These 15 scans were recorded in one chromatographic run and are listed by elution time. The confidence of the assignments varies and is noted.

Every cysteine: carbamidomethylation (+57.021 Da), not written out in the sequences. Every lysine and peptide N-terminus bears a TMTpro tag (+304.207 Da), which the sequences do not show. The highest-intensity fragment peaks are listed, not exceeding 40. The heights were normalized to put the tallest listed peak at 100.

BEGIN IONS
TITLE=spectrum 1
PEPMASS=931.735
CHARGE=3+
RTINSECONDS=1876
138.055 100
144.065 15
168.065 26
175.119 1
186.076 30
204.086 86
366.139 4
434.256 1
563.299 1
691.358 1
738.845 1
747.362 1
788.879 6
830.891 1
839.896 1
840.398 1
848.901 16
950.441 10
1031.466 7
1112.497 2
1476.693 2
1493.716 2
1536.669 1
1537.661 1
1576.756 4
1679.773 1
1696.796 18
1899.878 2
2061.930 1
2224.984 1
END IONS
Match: EEQYN[Glycan:HexNAc4Hex3]STYR as its M+1 isotope
Match probability: 0.90
PTMs: an N-glycan of composition HexNAc4Hex3 on N5
Residues whose order the peaks leave open: Y4-Y8
Fragment annotation: 138.055 -> ox HexNAc fragment; 204.086 -> ox HexNAc; 186.076 -> ox HexNAc-H2O; 168.065 -> ox HexNAc-2H2O; 1696.796 -> Y1; 848.901 -> Y1^2; 144.065 -> ox HexNAc fragment; 950.441 -> b5-18; 1031.466 -> Y3^2; 366.139 -> ox HexHexNAc; 1493.716 -> Y0; 1112.497 -> Y4^2; 1899.878 -> Y2; 434.256 -> b1; 175.119 -> y1; 747.362 -> Y0^2; 2061.930 -> Y3; 563.299 -> b2; 691.358 -> b3

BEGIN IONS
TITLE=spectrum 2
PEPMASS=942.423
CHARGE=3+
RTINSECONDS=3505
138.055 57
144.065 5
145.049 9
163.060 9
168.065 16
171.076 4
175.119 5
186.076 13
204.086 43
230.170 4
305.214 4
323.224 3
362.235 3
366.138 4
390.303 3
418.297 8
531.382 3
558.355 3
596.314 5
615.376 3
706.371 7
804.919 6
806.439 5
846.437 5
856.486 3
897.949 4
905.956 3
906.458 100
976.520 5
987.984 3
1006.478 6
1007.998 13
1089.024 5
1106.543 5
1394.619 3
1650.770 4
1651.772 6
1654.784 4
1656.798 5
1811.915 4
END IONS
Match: ILCDNADN[Glycan:HexNAc2Hex5]ITR
Match probability: 0.90
PTMs: an N-glycan of composition HexNAc2Hex5 on N8
Protein's organism: Homo sapiens
Residues whose order the peaks leave open: C3-D4, N5-D7, N8-T10
Fragment annotation: 906.458 -> Y1^2; 138.055 -> ox HexNAc fragment; 204.086 -> ox HexNAc; 168.065 -> ox HexNAc-2H2O; 1007.998 -> Y2^2; 186.076 -> ox HexNAc-H2O; 418.297 -> b1; 804.919 -> Y0^2; 806.439 -> b4; 175.119 -> y1; 1089.024 -> Y3^2; 144.065 -> ox HexNAc fragment; 1106.543 -> b7; 305.214 -> tag ion; 366.138 -> ox HexHexNAc; 1811.915 -> Y1; 531.382 -> b2; 390.303 -> a1

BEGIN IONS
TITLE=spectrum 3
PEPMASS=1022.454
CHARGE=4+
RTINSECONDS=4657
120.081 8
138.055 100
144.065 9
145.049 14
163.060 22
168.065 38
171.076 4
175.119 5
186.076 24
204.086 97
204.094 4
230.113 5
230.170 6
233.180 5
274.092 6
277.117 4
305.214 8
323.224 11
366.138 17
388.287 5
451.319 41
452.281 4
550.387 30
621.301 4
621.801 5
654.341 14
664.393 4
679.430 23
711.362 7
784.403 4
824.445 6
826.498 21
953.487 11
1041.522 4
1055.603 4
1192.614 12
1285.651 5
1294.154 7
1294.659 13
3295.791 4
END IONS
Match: no confident match

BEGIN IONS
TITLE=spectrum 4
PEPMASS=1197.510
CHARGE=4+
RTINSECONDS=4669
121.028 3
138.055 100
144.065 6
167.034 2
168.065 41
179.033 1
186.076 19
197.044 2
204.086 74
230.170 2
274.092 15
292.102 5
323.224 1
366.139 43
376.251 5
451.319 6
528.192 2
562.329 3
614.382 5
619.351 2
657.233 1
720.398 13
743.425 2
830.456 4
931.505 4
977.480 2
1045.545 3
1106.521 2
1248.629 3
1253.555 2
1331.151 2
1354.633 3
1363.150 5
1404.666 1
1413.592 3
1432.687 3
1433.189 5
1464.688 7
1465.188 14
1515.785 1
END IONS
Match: AWGTPCEM[Oxidation]CPAVNTSEYK carrying about 2061 Da of N-glycan of unsettled composition, taking the precursor as the M+1 isotope peak
Match probability: 0.90
Fragment annotation: 138.055 -> ox HexNAc fragment; 204.086 -> ox HexNAc; 366.139 -> ox HexHexNAc; 168.065 -> ox HexNAc-2H2O; 186.076 -> ox HexNAc-H2O; 1465.188 -> Y1^2+i; 720.398 -> b4; 1464.688 -> Y1^2; 451.319 -> y1; 144.065 -> ox HexNAc fragment; 376.251 -> b1; 614.382 -> y2; 1363.150 -> Y0^2; 830.456 -> y4; 931.505 -> y5; 1045.545 -> y6; 562.329 -> b2; 1413.592 -> b9; 743.425 -> y3; 1106.521 -> b7; 619.351 -> b3; 528.192 -> ox Hex2HexNAc; 1253.555 -> b8; 977.480 -> b6

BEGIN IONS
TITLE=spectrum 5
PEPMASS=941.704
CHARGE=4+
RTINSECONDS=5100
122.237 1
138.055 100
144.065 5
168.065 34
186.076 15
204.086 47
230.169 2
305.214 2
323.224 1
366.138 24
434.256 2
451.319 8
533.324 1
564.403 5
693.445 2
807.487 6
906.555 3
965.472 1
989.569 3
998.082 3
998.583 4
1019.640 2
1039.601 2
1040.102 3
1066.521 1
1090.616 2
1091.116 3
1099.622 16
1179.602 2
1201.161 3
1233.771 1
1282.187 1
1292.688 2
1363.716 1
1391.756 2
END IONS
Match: EVNDTLLVNELK carrying about 1769 Da of N-glycan of unsettled composition
Match probability: 0.90
Fragment annotation: 138.055 -> ox HexNAc fragment; 204.086 -> ox HexNAc; 168.065 -> ox HexNAc-2H2O; 366.138 -> ox HexHexNAc; 1099.622 -> Y1^2; 186.076 -> ox HexNAc-H2O; 451.319 -> y1; 807.487 -> y4; 564.403 -> y2; 144.065 -> ox HexNAc fragment; 998.583 -> Y0^2+i; 998.082 -> Y0^2; 1201.161 -> Y2^2; 906.555 -> y5; 693.445 -> y3; 1019.640 -> y6; 434.256 -> b1; 305.214 -> tag ion; 1282.187 -> Y3^2; 533.324 -> b2; 1233.771 -> y8

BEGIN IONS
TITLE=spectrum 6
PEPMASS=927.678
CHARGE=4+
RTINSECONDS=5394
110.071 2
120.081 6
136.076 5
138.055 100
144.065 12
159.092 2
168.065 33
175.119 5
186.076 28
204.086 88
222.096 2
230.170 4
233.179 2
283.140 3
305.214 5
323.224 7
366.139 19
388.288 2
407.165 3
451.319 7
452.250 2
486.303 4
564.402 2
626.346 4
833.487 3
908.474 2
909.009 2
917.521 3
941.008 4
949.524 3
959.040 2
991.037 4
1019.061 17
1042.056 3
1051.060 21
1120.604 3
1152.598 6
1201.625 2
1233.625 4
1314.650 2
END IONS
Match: M[Oxidation]IENGSLSFLPTLR, glycosylated (about 1810 Da of glycan, composition uncertain)
Match probability: 0.90
Fragment annotation: 138.055 -> ox HexNAc fragment; 204.086 -> ox HexNAc; 168.065 -> ox HexNAc-2H2O; 186.076 -> ox HexNAc-H2O; 1051.060 -> Y1^2; 366.139 -> ox HexHexNAc; 144.065 -> ox HexNAc fragment; 1152.598 -> b8; 120.081 -> immonium F; 305.214 -> tag ion; 175.119 -> y1; 1233.625 -> Y3^2; 486.303 -> y4; 949.524 -> Y0^2; 833.487 -> y7; 1314.650 -> Y4^2; 452.250 -> b1

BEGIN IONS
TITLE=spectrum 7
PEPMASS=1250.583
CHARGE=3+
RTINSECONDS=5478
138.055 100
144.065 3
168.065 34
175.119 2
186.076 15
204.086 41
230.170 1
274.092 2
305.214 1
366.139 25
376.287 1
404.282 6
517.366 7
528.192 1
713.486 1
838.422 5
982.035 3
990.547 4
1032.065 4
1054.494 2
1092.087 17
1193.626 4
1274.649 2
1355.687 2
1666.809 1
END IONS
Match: VLPVNVTDYCQLVR carrying about 1769 Da of N-glycan of unsettled composition, taking the precursor as the M+1 isotope peak
Match probability: 0.90
Fragment annotation: 138.055 -> ox HexNAc fragment; 204.086 -> ox HexNAc; 168.065 -> ox HexNAc-2H2O; 366.139 -> ox HexHexNAc; 1092.087 -> Y1^2; 186.076 -> ox HexNAc-H2O; 517.366 -> b2; 404.282 -> b1; 838.422 -> y6; 990.547 -> Y0^2; 1193.626 -> Y2^2; 144.065 -> ox HexNAc fragment; 175.119 -> y1; 1274.649 -> Y3^2; 1355.687 -> Y4^2; 1054.494 -> y8; 376.287 -> a1; 528.192 -> ox Hex2HexNAc; 305.214 -> tag ion; 713.486 -> b4

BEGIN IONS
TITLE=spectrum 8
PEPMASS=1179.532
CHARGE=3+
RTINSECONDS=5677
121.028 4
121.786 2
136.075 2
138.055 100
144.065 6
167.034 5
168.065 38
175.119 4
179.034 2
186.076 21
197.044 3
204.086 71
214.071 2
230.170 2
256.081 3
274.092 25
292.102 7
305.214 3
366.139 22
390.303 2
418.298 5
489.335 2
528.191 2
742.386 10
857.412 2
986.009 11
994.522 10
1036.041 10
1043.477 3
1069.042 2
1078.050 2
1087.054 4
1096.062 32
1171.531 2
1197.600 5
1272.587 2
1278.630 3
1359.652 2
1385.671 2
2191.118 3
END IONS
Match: LAN[Glycan:HexNAc3Hex4NeuAc1]LTQGEDQYYLR
Match probability: 0.90
PTMs: an N-glycan of composition HexNAc3Hex4NeuAc1 on N3
Protein's organism: Homo sapiens
Residues whose order the peaks leave open: G7-E8, Q10-L13
Fragment annotation: 138.055 -> ox HexNAc fragment; 204.086 -> ox HexNAc; 168.065 -> ox HexNAc-2H2O; 1096.062 -> Y1^2; 274.092 -> ox NeuAc-H2O; 366.139 -> ox HexHexNAc; 186.076 -> ox HexNAc-H2O; 742.386 -> y5; 994.522 -> Y0^2; 292.102 -> ox NeuAc; 144.065 -> ox HexNAc fragment; 1197.600 -> Y2^2; 418.298 -> b1; 175.119 -> y1; 1278.630 -> Y3^2; 2191.118 -> Y1; 1043.477 -> y8; 305.214 -> tag ion; 390.303 -> a1; 489.335 -> b2; 1272.587 -> y10; 857.412 -> y6; 1359.652 -> Y4^2; 528.191 -> ox Hex2HexNAc; 1171.531 -> y9; 1385.671 -> y11; 136.075 -> immonium Y

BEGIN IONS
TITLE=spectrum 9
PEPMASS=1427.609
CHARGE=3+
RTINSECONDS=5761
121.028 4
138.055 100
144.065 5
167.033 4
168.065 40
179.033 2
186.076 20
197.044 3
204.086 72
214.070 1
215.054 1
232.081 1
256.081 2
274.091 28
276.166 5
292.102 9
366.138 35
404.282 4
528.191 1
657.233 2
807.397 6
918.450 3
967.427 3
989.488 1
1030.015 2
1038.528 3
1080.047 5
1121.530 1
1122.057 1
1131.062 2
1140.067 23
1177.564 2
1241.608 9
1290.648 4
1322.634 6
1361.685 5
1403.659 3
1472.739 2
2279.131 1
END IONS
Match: VCQDCPLLAPLN[Glycan:HexNAc4Hex5NeuAc2]DTR
Match probability: 0.90
PTMs: an N-glycan of composition HexNAc4Hex5NeuAc2 on N12
Protein's organism: Homo sapiens
Residues whose order the peaks leave open: C2-D4, P6-L7, P10-D13, T14-R15
Fragment annotation: 138.055 -> ox HexNAc fragment; 204.086 -> ox HexNAc; 168.065 -> ox HexNAc-2H2O; 366.138 -> ox HexHexNAc; 274.091 -> ox NeuAc-H2O; 1140.067 -> Y1^2; 186.076 -> ox HexNAc-H2O; 292.102 -> ox NeuAc; 1241.608 -> Y2^2; 807.397 -> b4; 1322.634 -> Y3^2; 1361.685 -> b9; 276.166 -> y2; 144.065 -> ox HexNAc fragment; 1290.648 -> b8; 404.282 -> b1; 967.427 -> b5; 1038.528 -> Y0^2; 1403.659 -> Y4^2; 1177.564 -> b7; 657.233 -> ox HexHexNAcNeuAc; 528.191 -> ox Hex2HexNAc; 2279.131 -> Y1

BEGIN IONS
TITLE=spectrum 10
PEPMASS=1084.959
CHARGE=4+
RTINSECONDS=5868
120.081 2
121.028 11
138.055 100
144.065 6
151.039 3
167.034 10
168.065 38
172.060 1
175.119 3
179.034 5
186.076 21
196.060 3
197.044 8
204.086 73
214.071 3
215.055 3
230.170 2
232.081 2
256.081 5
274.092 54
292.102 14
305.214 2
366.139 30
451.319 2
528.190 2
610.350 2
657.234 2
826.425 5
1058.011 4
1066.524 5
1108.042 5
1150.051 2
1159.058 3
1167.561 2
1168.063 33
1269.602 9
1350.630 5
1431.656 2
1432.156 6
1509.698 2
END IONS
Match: GTFTDCALAN[Glycan:HexNAc4Hex5NeuAc2]MTEQIR
Match probability: 0.90
PTMs: an N-glycan of composition HexNAc4Hex5NeuAc2 on N10
Protein's organism: Homo sapiens
Residues whose order the peaks leave open: G1-F3, T4-D5, C6-I15
Fragment annotation: 138.055 -> ox HexNAc fragment; 204.086 -> ox HexNAc; 274.092 -> ox NeuAc-H2O; 168.065 -> ox HexNAc-2H2O; 1168.063 -> Y1^2; 366.139 -> ox HexHexNAc; 186.076 -> ox HexNAc-H2O; 292.102 -> ox NeuAc; 1269.602 -> Y2^2; 144.065 -> ox HexNAc fragment; 1432.156 -> Y4^2+i; 1066.524 -> Y0^2; 826.425 -> b5; 1350.630 -> Y3^2; 175.119 -> y1; 1431.656 -> Y4^2; 657.234 -> ox HexHexNAcNeuAc; 528.190 -> ox Hex2HexNAc; 305.214 -> tag ion; 120.081 -> immonium F; 610.350 -> b3

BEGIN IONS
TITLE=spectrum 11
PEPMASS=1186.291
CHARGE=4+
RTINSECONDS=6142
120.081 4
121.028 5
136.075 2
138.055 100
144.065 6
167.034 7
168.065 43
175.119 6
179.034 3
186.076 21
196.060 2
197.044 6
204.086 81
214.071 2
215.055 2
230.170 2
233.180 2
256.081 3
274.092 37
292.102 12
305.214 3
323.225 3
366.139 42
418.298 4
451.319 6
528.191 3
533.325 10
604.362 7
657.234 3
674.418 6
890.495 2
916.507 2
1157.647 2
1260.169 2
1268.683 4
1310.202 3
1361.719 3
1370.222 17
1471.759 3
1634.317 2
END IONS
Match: LDAPTNLQFVN[Glycan:HexNAc4Hex5NeuAc2]ETDSTVLVR as its M+1 isotope
Match probability: 0.90
PTMs: an N-glycan of composition HexNAc4Hex5NeuAc2 on N11
Protein's organism: Homo sapiens
Residues whose order the peaks leave open: P4-N6, L7-Q8, F9-E12, T13-D14, S15-V19
Fragment annotation: 138.055 -> ox HexNAc fragment; 204.086 -> ox HexNAc; 168.065 -> ox HexNAc-2H2O; 366.139 -> ox HexHexNAc; 274.092 -> ox NeuAc-H2O; 186.076 -> ox HexNAc-H2O; 1370.222 -> Y1^2; 292.102 -> ox NeuAc; 533.325 -> b2; 604.362 -> b3; 674.418 -> y6; 175.119 -> y1; 144.065 -> ox HexNAc fragment; 120.081 -> immonium F; 1268.683 -> Y0^2; 418.298 -> b1; 305.214 -> tag ion; 1471.759 -> Y2^2; 657.234 -> ox HexHexNAcNeuAc; 528.191 -> ox Hex2HexNAc; 1157.647 -> b8; 890.495 -> y8; 916.507 -> b6

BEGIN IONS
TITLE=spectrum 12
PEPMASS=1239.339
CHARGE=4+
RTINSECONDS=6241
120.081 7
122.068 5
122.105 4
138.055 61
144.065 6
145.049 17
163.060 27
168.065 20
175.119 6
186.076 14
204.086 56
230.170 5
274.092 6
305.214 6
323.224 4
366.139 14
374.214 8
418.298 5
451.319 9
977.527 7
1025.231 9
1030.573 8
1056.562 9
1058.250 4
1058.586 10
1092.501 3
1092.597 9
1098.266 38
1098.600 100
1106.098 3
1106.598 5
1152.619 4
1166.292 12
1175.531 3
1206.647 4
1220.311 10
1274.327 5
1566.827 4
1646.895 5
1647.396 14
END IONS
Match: LNFSLVGTPLSAFGNLRPVLAEDAQR carrying about 1865 Da of N-glycan of unsettled composition
Match probability: 0.90
Fragment annotation: 1098.600 -> Y1^3+i; 138.055 -> ox HexNAc fragment; 204.086 -> ox HexNAc; 1098.266 -> Y1^3; 168.065 -> ox HexNAc-2H2O; 1647.396 -> Y1^2+i; 186.076 -> ox HexNAc-H2O; 366.139 -> ox HexHexNAc; 1056.562 -> y20^2; 374.214 -> y3; 1030.573 -> Y0^3; 977.527 -> y18^2; 120.081 -> immonium F; 175.119 -> y1; 305.214 -> tag ion; 144.065 -> ox HexNAc fragment; 1646.895 -> Y1^2; 1106.598 -> y21^2+i; 418.298 -> b1; 1106.098 -> y21^2

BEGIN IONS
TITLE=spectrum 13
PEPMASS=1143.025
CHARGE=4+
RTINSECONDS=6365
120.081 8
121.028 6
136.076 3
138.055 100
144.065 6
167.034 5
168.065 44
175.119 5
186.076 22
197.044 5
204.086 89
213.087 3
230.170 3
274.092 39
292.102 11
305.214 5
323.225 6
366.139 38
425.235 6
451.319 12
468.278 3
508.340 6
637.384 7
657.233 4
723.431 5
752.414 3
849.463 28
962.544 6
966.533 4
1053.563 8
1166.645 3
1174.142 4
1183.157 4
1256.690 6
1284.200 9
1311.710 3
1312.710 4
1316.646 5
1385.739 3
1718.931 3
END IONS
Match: none found

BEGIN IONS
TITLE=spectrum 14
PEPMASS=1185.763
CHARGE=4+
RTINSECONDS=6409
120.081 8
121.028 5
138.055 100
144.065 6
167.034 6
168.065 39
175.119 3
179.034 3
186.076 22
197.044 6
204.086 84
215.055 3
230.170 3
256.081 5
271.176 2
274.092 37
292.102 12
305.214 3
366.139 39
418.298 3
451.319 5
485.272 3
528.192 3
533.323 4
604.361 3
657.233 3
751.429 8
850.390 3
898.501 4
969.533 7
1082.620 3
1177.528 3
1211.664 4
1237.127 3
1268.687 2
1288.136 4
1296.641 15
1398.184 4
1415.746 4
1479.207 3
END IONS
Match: LDAFFALEGFPTEPNSSSR plus an N-glycan near 2351 Da; its composition is open
Match probability: 0.90
Fragment annotation: 138.055 -> ox HexNAc fragment; 204.086 -> ox HexNAc; 168.065 -> ox HexNAc-2H2O; 366.139 -> ox HexHexNAc; 186.076 -> ox HexNAc-H2O; 1296.641 -> Y1^2; 120.081 -> immonium F; 751.429 -> b4; 969.533 -> b6; 144.065 -> ox HexNAc fragment; 1415.746 -> b10; 1398.184 -> Y2^2; 533.323 -> b2; 898.501 -> b5; 1211.664 -> b8; 1479.207 -> Y3^2; 418.298 -> b1; 528.192 -> ox Hex2HexNAc; 1082.620 -> b7; 175.119 -> y1; 305.214 -> tag ion; 604.361 -> b3; 1268.687 -> b9

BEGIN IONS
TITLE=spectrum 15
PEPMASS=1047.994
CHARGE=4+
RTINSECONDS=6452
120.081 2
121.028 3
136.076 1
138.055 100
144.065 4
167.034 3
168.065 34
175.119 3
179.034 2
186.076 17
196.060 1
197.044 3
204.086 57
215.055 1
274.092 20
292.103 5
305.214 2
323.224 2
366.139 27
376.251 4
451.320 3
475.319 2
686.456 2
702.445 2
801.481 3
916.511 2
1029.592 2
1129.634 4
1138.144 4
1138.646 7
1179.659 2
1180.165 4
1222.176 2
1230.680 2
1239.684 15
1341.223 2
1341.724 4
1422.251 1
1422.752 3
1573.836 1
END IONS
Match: AVN[Glycan:HexNAc4Hex5NeuAc1]ITSENLIDDVVSLIR
Match probability: 0.90
PTMs: an N-glycan of composition HexNAc4Hex5NeuAc1 on N3
Protein's organism: Homo sapiens
Residues whose order the peaks leave open: N3-I4, T5-L9, V13-I17
Fragment annotation: 138.055 -> ox HexNAc fragment; 204.086 -> ox HexNAc; 168.065 -> ox HexNAc-2H2O; 366.139 -> ox HexHexNAc; 274.092 -> ox NeuAc-H2O; 186.076 -> ox HexNAc-H2O; 1239.684 -> y11-17; 1138.646 -> Y0^2+i; 292.103 -> ox NeuAc; 1341.724 -> Y2^2+i; 1138.144 -> Y0^2; 144.065 -> ox HexNAc fragment; 376.251 -> b1; 801.481 -> y7; 175.119 -> y1; 1422.752 -> Y3^2+i; 916.511 -> y8; 686.456 -> y6; 305.214 -> tag ion; 475.319 -> b2; 1341.223 -> Y2^2; 702.445 -> b4; 1029.592 -> y9; 1573.836 -> y14; 1422.251 -> Y3^2

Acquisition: Origin (species): Homo sapiens. Protease for the digest: trypsin. The fragmentation method was HCD, and the measurements were made on Orbitrap Exploris 480.